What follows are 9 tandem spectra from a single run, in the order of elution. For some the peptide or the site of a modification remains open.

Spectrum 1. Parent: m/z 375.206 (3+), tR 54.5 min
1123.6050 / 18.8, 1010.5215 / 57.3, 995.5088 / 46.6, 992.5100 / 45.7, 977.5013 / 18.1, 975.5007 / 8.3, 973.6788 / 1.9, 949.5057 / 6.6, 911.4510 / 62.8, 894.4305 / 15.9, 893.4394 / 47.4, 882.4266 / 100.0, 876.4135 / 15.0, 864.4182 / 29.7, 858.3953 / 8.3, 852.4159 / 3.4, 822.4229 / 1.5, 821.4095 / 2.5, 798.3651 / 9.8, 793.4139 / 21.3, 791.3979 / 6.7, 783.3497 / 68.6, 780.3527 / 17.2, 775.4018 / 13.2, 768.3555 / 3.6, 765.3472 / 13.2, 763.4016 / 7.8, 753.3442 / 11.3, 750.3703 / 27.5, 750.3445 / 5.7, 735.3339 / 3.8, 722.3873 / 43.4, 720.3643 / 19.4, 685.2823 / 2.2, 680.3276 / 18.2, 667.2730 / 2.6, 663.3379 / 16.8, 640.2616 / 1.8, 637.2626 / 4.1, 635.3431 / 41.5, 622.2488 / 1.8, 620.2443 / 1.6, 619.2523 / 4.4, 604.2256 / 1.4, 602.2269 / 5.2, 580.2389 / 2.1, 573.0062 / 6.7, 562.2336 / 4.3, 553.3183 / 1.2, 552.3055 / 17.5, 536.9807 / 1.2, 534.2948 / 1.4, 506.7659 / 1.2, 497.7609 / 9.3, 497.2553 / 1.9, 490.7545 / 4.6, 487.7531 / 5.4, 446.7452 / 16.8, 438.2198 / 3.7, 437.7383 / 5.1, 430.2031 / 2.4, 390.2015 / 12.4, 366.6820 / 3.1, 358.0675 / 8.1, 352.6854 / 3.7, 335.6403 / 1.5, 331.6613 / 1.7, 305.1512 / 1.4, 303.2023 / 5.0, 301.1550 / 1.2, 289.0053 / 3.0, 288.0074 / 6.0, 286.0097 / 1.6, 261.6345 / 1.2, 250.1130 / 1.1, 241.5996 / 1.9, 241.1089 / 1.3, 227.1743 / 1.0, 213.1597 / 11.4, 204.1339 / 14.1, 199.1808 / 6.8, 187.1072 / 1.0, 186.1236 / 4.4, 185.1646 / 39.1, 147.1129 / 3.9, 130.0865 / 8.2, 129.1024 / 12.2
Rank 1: LVLLGESAVGK and a calcium ion in place of two protons (+37.947 Da), position not fixed by the fragments
Assignment confidence: good, 90%
Close rivals: none close
Peak annotations: 911.4510 y9, 1010.5215 y10, 893.4394 y9-H2O, 992.5100 y10-H2O, 635.3431 a6, 185.1646 a2, 750.3703 b7, 793.4139 a8, 1123.6050 p, 977.5013 b10, 780.3527 y8-H2O, 663.3379 b6, 894.4305 y9-NH3, 204.1339 y2, 129.1024 y1-H2O, 213.1597 b2, 798.3651 y8, 130.0865 y1-NH3, 949.5057 a10, 303.2023 y3, 186.1236 y2-H2O, 147.1129 y1, 667.2730 y7-H2O, 821.4095 b8, 685.2823 y7, 497.2553 y10-NH3++, 187.1072 y2-NH3

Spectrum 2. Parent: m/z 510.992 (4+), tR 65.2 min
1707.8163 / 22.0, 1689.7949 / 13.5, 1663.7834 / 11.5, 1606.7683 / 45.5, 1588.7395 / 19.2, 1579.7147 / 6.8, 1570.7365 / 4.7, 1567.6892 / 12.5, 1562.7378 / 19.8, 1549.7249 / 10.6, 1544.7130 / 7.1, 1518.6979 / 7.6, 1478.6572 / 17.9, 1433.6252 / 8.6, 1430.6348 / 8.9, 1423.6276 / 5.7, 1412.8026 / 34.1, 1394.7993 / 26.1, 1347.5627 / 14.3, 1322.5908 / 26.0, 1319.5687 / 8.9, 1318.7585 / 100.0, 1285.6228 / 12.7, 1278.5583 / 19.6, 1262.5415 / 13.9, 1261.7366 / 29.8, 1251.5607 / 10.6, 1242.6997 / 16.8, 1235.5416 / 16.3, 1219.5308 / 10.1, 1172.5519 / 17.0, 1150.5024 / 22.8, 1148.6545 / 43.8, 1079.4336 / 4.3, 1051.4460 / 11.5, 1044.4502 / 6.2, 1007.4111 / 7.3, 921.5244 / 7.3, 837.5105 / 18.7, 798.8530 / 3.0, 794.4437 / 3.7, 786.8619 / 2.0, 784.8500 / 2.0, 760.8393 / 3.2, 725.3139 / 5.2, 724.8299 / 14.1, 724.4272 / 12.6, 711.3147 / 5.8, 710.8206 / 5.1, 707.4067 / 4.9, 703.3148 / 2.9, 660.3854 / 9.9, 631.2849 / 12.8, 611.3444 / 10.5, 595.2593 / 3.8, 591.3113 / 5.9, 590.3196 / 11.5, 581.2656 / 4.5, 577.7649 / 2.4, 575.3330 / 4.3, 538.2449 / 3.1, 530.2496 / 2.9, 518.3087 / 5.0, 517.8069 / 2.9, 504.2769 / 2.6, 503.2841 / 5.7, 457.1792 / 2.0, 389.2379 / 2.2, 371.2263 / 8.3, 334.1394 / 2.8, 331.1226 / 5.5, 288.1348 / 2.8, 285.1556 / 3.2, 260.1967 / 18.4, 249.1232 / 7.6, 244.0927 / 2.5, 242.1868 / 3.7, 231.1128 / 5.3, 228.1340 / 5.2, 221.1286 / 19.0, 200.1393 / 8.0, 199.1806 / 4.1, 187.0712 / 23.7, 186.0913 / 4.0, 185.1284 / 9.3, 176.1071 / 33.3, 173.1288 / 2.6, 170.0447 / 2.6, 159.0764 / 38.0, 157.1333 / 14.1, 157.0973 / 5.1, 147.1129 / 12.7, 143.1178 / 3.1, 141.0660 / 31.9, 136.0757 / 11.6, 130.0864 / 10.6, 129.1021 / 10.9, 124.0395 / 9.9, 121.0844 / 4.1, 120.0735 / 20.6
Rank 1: no confident match

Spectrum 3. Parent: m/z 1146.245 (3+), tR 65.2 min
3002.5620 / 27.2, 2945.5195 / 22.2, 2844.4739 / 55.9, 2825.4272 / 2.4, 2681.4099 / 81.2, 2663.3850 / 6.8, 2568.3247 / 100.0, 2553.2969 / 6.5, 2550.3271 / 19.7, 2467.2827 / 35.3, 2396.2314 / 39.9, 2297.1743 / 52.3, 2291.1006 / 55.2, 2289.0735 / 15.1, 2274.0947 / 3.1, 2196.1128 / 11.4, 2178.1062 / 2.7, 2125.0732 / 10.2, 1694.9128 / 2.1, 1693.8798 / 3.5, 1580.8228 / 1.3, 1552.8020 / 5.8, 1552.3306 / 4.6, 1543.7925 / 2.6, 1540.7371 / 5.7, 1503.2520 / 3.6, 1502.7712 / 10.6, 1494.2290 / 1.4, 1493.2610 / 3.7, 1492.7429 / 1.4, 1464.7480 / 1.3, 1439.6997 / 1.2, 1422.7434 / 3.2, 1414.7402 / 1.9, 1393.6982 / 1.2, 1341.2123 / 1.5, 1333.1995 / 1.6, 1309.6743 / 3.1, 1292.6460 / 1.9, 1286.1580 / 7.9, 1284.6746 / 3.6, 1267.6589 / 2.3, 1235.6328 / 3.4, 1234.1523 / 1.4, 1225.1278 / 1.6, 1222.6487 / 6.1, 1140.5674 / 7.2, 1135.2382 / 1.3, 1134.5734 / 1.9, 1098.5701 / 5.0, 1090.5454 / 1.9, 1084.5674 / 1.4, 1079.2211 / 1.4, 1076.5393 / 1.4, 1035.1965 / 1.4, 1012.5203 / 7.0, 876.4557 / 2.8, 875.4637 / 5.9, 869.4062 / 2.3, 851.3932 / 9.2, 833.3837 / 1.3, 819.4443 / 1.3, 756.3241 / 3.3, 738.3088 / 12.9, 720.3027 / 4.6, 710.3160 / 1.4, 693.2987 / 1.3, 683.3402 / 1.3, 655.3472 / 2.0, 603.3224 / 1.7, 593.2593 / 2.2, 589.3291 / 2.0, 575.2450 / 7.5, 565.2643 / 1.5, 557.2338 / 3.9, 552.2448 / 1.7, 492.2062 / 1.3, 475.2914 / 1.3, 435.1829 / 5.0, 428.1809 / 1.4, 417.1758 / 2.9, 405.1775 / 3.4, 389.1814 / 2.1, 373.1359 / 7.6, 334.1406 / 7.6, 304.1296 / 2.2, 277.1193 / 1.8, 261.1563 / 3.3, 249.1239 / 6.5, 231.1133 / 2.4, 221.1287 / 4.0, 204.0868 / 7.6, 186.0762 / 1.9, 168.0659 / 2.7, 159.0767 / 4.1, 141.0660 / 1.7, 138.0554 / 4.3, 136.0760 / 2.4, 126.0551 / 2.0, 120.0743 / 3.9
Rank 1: GEFTGTYITAVTATSNEIK(me)ESPLHGTQNTINK
Assignment confidence: tentative, 60%
Close rivals: GEFTGTYITAVTATSNEIKE(me)SPLHGTQNTINK (speculative, 25%); anything else (speculative, 15%)
From protein: Avidin (AVD, P02701)
Residues: 51-82
Peak annotations for the first candidate: 2568.3247 y24, 2681.4099 y25, 2844.4739 y26, 2297.1743 y21, 2396.2314 y22, 2467.2827 y23, 3002.5620 y28, 2945.5195 y27, 2550.3271 y24-H2O, 738.3088 b7-H2O, 2196.1128 y20, 2125.0732 y19, 851.3932 b8-H2O, 334.1406 b3, 575.2450 b6-H2O, 1140.5674 b11, 1012.5203 y9, 2663.3850 y25-H2O, 249.1239 int FT, 1222.6487 y11, 875.4637 y8, 1098.5701 y20++, 435.1829 b4, 159.0767 a2, 221.1287 int FT-CO, 1493.2610 y28-NH3++, 1284.6746 y24++, 756.3241 b7, 261.1563 y2, 1422.7434 y26++, 1309.6743 y12, 417.1758 b4-H2O, 2178.1062 y20-H2O, 1543.7925 y29-NH3++, 136.0760 imm. Y, 231.1133 int FT-H2O, 869.4062 b8, 593.2593 b6, 655.3472 y12++, 589.3291 y5, 1292.6460 y12-NH3, 277.1193 int EF, 603.3224 y11-NH3++, 1225.1278 y23-H2O++, 1341.2123 y25++, 565.2643 a6, 1492.7429 y28-H2O++, 1234.1523 y23++, 1035.1965 y29+++, 475.2914 y4, 492.2062 b5, 1580.8228 y14, 1464.7480 y27-NH3++

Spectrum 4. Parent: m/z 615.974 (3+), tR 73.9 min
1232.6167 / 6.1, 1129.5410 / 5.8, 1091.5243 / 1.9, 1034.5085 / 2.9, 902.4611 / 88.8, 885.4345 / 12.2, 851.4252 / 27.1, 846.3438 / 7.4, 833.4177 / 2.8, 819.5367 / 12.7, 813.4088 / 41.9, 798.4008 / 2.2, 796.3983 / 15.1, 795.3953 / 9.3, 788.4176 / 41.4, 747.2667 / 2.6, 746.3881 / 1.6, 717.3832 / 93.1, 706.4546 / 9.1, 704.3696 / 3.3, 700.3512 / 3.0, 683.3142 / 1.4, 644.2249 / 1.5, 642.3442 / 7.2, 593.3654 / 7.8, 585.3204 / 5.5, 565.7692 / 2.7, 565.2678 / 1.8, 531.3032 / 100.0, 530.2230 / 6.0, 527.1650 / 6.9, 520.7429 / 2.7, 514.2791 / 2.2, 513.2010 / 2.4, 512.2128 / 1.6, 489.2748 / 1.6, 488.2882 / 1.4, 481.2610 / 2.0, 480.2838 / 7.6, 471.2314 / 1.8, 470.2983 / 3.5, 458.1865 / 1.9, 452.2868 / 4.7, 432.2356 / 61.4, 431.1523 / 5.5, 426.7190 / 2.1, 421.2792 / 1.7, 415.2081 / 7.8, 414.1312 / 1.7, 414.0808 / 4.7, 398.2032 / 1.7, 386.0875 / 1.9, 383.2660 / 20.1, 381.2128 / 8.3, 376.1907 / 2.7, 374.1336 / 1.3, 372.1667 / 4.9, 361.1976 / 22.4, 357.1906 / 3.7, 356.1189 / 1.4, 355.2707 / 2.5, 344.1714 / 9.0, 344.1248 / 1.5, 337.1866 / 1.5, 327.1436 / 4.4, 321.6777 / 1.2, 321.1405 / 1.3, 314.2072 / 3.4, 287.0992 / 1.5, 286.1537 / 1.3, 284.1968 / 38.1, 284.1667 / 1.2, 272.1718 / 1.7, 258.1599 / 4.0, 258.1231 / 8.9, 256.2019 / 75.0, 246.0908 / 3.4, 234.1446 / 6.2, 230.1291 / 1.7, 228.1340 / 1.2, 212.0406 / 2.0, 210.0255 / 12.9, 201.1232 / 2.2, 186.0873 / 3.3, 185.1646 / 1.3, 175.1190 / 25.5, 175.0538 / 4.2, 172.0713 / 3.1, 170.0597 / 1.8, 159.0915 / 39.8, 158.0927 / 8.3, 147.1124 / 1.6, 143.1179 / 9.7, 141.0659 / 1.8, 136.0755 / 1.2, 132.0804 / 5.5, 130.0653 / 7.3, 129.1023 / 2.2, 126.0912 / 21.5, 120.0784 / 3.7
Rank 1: K(ac)IVSDGNGMNAWVAWR
Assignment confidence: good, 85%
Close rivals: anything else (speculative, 15%)
Explained intensity: 77%
From protein: Lysozyme C (LYZ, P00698)
Residues: 115-130
Peak annotations: 531.3032 y4, 717.3832 y5, 902.4611 y7, 256.2019 a2, 432.2356 y3, 813.4088 b8, 788.4176 y6, 159.0915 imm. W, 284.1968 b2, 175.1190 y1, 361.1976 y2, 126.0912 imm. K(ac)-NH3, 383.2660 b3, 885.4345 y7-NH3, 143.1179 a1, 795.3953 b8-H2O, 344.1714 y2-NH3, 258.1231 int AW, 158.0927 y1-NH3, 415.2081 y3-NH3, 642.3442 b6, 585.3204 b5, 372.1667 int NAW, 452.2868 b4-H2O, 258.1599 int WV-CO, 357.1906 int AWV, 470.2983 b4, 246.0908 int MN, 186.0873 int NA, 172.0713 int GN, 700.3512 y5-NH3, 520.7429 b10-H2O++, 355.2707 a3, 514.2791 y4-NH3, 471.2314 int NAWV, 565.2678 b11++, 230.1291 int AW-CO, 398.2032 b8-H2O++, 287.0992 int DGN, 286.1537 int WV, 374.1336 int SDGN, 321.6777 b6++

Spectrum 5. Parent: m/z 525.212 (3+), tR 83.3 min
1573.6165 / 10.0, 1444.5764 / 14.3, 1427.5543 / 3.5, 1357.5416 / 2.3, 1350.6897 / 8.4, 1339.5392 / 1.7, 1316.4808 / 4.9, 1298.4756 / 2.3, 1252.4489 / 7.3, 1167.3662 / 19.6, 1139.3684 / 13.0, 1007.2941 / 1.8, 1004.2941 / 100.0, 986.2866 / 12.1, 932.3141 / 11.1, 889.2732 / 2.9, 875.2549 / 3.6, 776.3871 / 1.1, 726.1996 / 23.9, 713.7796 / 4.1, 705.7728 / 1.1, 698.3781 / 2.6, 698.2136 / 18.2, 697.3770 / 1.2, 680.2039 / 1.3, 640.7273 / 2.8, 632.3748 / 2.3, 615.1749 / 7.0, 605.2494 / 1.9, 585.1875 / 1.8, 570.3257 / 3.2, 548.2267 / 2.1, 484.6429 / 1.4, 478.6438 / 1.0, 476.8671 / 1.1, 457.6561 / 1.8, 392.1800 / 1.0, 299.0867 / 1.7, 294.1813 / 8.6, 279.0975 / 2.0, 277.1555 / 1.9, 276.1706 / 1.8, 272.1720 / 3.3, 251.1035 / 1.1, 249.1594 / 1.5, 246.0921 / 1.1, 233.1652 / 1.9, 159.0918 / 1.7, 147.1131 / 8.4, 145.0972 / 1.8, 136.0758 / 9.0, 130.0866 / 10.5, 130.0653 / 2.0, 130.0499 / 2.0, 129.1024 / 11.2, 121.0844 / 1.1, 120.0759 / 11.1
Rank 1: SSMNPEY(ph)DYLFK
Assignment confidence: speculative, 15%
Close rivals: S(ph)SMNPEYDYLFK (speculative, 10%); SS(ph)MNPEYDYLFK (speculative, 10%); anything else (fair, 65%)
Peak annotations for the first candidate: 1004.2941 b8, 1167.3662 b9, 1139.3684 a9, 986.2866 b8-H2O, 129.1024 y1-H2O, 130.0866 y1-NH3, 1573.6165 p, 136.0758 imm. Y, 294.1813 y2, 147.1131 y1, 570.3257 y4, 889.2732 b7, 279.0975 int DY, 277.1555 y2-NH3, 276.1706 y2-H2O, 251.1035 int DY-CO, 246.0921 int MN, 392.1800 int DYL

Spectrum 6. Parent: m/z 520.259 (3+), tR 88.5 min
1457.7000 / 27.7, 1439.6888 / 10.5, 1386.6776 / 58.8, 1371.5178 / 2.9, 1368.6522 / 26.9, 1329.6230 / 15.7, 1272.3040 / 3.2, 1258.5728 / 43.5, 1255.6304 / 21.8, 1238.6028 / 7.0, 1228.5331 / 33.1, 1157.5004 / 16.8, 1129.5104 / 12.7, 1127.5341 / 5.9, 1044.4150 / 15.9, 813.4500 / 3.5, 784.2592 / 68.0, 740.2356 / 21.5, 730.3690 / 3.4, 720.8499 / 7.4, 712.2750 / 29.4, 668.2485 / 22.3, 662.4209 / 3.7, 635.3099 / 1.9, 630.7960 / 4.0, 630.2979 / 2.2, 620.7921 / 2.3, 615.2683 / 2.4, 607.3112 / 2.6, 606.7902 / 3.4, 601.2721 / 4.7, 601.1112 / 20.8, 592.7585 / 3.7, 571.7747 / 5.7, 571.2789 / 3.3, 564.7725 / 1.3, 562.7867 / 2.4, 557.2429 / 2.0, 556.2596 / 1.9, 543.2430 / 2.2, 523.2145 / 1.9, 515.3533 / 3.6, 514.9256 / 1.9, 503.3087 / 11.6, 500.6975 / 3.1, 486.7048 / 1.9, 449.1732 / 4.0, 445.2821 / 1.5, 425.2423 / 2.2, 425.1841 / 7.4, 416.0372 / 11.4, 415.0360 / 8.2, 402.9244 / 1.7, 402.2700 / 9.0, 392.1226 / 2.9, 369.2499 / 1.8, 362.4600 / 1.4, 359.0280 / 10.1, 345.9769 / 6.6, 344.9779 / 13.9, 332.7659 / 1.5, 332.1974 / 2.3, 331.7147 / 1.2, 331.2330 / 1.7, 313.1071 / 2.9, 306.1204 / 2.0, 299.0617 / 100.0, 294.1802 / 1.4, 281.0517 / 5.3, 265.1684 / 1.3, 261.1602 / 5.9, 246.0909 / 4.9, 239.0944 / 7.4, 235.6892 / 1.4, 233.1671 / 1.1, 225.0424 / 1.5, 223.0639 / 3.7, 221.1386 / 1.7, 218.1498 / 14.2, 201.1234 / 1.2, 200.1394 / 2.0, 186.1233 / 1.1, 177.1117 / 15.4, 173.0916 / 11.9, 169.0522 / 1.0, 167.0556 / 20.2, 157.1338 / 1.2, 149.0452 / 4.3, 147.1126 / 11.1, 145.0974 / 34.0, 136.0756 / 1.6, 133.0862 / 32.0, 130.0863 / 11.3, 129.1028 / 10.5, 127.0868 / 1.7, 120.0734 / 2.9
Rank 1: TAMNVNDLFLAIAK, carrying a calcium ion in place of two protons (+37.947 Da) at an undetermined site
Assignment confidence: good, 90%
Close rivals: none close
Peak annotations: 784.2592 b7, 1386.6776 y12, 145.0974 a2, 1228.5331 b11, 1457.7000 y13, 1368.6522 y12-H2O, 1255.6304 y11, 1157.5004 b10, 1044.4150 b9, 218.1498 y2, 173.0916 b2, 130.0863 y1-NH3, 147.1126 y1, 129.1028 y1-H2O, 1439.6888 y13-H2O, 402.2700 y4, 720.8499 y13-NH3++, 1238.6028 y11-NH3, 261.1602 int LF, 246.0909 int MN, 662.4209 y6, 515.3533 y5, 562.7867 y10-NH3++, 332.1974 int FLA, 200.1394 y2-H2O, 369.2499 int LAIA, 331.2330 y3, 445.2821 int LFLA, 201.1234 y2-NH3, 331.7147 y6++

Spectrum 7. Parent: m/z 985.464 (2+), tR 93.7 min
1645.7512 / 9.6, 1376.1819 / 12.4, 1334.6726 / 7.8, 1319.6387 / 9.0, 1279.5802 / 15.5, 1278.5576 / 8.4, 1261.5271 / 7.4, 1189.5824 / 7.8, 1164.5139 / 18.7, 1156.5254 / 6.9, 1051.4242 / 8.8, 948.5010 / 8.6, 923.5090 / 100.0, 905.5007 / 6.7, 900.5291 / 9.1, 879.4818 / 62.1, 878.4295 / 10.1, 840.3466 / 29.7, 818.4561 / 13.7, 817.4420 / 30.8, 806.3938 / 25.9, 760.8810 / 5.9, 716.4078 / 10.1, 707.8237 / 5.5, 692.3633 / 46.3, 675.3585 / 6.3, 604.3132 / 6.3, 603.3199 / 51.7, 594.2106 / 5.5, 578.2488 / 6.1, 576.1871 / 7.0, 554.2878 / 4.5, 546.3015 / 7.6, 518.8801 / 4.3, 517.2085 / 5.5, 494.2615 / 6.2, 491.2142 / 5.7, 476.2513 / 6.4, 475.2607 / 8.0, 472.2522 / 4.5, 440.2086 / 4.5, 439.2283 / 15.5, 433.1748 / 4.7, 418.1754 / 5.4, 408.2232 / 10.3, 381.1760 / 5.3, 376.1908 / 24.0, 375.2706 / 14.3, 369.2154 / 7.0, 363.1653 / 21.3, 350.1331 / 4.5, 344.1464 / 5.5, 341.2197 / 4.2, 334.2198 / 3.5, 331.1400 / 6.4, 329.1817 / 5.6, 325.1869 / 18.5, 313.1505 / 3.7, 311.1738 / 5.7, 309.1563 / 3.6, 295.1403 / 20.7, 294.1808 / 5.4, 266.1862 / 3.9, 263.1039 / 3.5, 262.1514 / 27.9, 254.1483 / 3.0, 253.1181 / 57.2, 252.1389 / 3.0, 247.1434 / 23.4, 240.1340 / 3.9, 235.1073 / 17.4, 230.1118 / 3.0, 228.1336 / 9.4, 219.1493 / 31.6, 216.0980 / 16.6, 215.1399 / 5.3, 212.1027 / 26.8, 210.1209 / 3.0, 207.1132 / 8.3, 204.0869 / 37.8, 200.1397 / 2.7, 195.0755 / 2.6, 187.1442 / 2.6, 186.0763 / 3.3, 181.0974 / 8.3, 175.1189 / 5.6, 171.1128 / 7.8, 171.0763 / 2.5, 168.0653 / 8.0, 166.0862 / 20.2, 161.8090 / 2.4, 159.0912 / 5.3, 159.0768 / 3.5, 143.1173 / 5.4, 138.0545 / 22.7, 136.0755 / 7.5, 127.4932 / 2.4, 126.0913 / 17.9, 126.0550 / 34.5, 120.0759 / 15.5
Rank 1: FVEDSFDPNINPTIGASF
Assignment confidence: firm, 99%
Close rivals: none close
Explained intensity: 37%
Peak annotations: 253.1181 y2, 692.3633 y7, 219.1493 a2, 840.3466 b7, 806.3938 y8, 376.1908 b3, 247.1434 b2, 363.1653 y4-H2O, 295.1403 int NPT-H2O, 166.0862 y1, 1164.5139 b10, 325.1869 int PNI, 235.1073 y2-H2O, 216.0980 int GAS, 439.2283 int PNIN, 1051.4242 b9, 1278.5576 b11, 1261.5271 b11-NH3, 369.2154 int PTIG, 476.2513 y5-H2O, 494.2615 y5, 578.2488 b5, 491.2142 b4, 329.1817 int IGAS, 344.1464 int VED, 381.1760 y4, 350.1331 int DSF, 313.1505 int NPT

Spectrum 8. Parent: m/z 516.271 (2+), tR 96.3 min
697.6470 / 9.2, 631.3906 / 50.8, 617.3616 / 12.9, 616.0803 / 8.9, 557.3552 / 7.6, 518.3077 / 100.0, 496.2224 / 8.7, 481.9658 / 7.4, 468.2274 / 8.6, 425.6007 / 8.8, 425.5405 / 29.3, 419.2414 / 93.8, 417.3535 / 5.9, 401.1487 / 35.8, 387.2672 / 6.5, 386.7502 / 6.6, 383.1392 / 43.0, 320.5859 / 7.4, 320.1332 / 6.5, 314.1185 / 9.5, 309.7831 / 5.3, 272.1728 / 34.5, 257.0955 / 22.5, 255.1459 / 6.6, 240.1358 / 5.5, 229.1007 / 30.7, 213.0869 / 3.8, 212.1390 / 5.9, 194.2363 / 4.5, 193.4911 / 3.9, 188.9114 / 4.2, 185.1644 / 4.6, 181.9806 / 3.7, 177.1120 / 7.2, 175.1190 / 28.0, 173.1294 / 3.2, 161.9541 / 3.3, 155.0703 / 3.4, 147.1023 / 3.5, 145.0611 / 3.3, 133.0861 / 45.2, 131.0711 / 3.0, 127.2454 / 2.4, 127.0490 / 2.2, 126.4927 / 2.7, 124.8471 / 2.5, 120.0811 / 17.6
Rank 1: C(pyrocam)LGSLVFPR
Assignment confidence: fair, 75%
Close rivals: anything else (speculative, 25%)
Peak annotations: 518.3077 y4, 419.2414 y3, 631.3906 y5, 383.1392 b4-H2O, 401.1487 b4, 272.1728 y2, 229.1007 a2, 175.1190 y1, 257.0955 b2, 120.0811 imm. F, 314.1185 b3, 496.2224 b5-H2O, 255.1459 y2-NH3, 145.0611 int GS, 127.0490 int GS-H2O

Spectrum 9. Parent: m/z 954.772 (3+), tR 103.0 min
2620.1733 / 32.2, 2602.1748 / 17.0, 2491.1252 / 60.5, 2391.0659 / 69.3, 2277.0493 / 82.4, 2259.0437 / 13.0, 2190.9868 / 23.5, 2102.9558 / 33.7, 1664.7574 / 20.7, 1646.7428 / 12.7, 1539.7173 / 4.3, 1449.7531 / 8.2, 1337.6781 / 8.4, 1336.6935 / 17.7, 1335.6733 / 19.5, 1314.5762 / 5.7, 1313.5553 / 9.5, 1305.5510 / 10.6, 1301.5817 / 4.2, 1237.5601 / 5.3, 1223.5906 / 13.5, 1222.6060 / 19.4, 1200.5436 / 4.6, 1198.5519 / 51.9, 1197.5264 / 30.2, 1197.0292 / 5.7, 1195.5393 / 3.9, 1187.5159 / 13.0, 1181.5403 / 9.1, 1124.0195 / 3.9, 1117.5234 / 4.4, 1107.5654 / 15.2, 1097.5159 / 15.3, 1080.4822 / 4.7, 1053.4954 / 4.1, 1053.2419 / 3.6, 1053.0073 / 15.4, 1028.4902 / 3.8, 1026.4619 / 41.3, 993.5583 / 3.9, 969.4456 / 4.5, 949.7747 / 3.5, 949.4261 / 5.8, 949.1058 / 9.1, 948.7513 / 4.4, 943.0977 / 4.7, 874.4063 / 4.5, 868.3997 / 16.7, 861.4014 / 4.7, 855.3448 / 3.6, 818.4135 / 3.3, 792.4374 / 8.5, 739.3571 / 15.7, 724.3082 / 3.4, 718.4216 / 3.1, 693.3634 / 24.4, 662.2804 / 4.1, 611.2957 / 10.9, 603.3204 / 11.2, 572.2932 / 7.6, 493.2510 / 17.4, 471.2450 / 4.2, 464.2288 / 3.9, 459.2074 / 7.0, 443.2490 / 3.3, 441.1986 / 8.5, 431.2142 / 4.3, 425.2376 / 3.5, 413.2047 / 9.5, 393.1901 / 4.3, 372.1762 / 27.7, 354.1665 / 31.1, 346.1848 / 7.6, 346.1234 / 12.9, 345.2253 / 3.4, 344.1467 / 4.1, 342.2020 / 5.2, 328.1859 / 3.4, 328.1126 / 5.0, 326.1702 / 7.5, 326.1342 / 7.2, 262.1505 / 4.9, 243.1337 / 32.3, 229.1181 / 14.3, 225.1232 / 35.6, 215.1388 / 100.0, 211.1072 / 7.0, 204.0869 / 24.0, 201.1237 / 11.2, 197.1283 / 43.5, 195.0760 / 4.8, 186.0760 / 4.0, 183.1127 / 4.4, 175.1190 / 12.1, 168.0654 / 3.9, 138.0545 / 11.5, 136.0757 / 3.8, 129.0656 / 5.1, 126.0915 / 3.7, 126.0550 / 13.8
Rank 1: EIEVDSSPSVLEILDTAGTEQFASMR plus a calcium ion in place of two protons (+37.947 Da), site not determined
Assignment confidence: good, 90%
Close rivals: none close
Peak annotations: 215.1388 a2, 2277.0493 y21, 2491.1252 y23, 1198.5519 y11, 1026.4619 y9, 225.1232 b2-H2O, 2102.9558 y19, 243.1337 b2, 2620.1733 y24, 354.1665 b3-H2O, 372.1762 b3, 1664.7574 b15, 2602.1748 y24-H2O, 868.3997 y7, 739.3571 y6, 1097.5159 y10, 229.1181 int EV, 2259.0437 y21-H2O, 1187.5159 y22-H2O++, 1646.7428 b15-H2O, 175.1190 y1, 201.1237 int EV-CO, 611.2957 y5, 1305.5510 b12-H2O, 949.1058 p-NH3+++, 326.1342 int EVD-H2O, 211.1072 int EV-H2O, 1237.5601 y23-NH3++, 342.2020 int IEV, 129.0656 int AG, 1080.4822 y10-NH3, 969.4456 y8, 393.1901 y3, 471.2450 b4, 1301.5817 y24-H2O++, 344.1467 int EVD, 464.2288 y4, 443.2490 a4

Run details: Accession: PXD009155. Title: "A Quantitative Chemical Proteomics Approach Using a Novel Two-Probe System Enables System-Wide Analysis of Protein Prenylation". The study covers Homo sapiens and Mus musculus. The study develops two clickable isoprenoid analogues (YnF and YnGG) to enrich and quantify prenylated proteins in living cells by chemical proteomics. Designs include probe labelling with click chemistry and pull-down, inhibitor treatments such as the farnesyl transferase inhibitor Tipifarnib at several doses, and a Rep-1 knockout disease model for Choroideremia. Cells labelled with YnF/YnGG; lysates clicked to AzRB capture reagent, NeutrAvidin enrichment, on-bead reduction, alkylation and trypsin digestion, stage-tip cleanup; whole proteome by chloroform-methanol precipitation and in-solution digestion; LC-MS/MS on Q Exactive. The protease here was trypsin. The data come from Q Exactive.